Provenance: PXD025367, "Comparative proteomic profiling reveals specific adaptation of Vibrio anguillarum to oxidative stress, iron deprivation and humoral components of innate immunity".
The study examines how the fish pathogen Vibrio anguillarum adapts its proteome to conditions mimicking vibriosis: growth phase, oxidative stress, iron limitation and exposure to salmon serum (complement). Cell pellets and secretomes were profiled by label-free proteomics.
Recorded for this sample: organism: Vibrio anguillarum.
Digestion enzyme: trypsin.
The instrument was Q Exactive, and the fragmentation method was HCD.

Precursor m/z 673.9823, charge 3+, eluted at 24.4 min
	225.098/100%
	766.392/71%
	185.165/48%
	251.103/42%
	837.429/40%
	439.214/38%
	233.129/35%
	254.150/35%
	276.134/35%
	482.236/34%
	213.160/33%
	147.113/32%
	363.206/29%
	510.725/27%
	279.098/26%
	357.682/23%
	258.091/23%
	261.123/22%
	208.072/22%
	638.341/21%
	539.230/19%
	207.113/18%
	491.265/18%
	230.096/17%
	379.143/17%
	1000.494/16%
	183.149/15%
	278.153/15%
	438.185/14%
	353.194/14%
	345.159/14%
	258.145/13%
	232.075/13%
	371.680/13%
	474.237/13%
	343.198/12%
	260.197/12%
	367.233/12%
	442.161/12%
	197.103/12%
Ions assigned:
* 147.113 = y1
* 197.103 = a2
* 225.098 = b2
* 232.075 = QC internal
* 233.129 = PY-CO internal
* 251.103 = YD-CO internal
* 258.145 = KE internal
* 260.197 = y2
* 261.123 = PY internal
* 276.134 = FQ internal
* 279.098 = YD internal
* 345.159 = QCL internal
* 353.194 = b3
* 363.206 = y3
* 371.680 = b6^2+
* 379.143 = FQC internal
* 442.161 = YYD internal
* 474.237 = y4-NH3
* 482.236 = b4
* 491.265 = y4
* 510.725 = b8^2+
* 766.392 = y7
* 837.429 = y8
* 1000.494 = y9
Candidates:
#1 SHKEPYYDYAGAFQCLK, probability 99%
Formula: C93H130N22O27S | Precursor error: +2.7 ppm | Matched intensity: 64% | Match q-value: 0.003 | Measured neutral mass: 2018.925 Da | Residues whose order the peaks leave open: S1-H2, P5-Y6, Y7-D8, G11-F13